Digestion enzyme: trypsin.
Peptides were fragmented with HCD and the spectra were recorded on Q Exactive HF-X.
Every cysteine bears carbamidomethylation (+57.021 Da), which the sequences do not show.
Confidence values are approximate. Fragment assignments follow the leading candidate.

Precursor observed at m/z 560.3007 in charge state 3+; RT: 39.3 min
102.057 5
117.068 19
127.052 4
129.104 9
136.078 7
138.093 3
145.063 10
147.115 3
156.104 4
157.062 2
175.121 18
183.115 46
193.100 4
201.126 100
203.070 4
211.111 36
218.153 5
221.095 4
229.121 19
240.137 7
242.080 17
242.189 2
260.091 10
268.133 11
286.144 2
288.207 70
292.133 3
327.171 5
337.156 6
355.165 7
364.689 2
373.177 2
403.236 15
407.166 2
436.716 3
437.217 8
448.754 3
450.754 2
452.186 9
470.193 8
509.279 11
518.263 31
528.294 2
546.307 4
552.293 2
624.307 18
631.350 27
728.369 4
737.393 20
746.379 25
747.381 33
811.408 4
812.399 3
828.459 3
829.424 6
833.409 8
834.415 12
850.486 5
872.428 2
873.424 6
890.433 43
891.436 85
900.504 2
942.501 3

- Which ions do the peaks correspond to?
    147.115 y1
  218.153 y2
  509.279 y4
  624.307 y5
  737.393 y6
  850.486 y7
  242.189 b2
  728.369 b6
  364.689 b6^2+
  829.424 b7
  942.501 b8
  528.294 b9^2+
  129.104 y1-H2O
  201.126 y2-NH3
  811.408 b7-H2O
  102.057 imm. E
  136.078 imm. Y

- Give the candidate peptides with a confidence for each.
  LKENQDTLLDYQAK
Estimated confidence: confident
Alternative assignments: none in contention
Probable second peptide in the scan: EVGSDLDDIR [z=2] - y1 175.121, b2 229.121, b3 286.144, y2 288.207, b4 373.177, y3 403.236, y4 518.263, y5 631.350, y6 746.379, y7 833.409, y8 890.433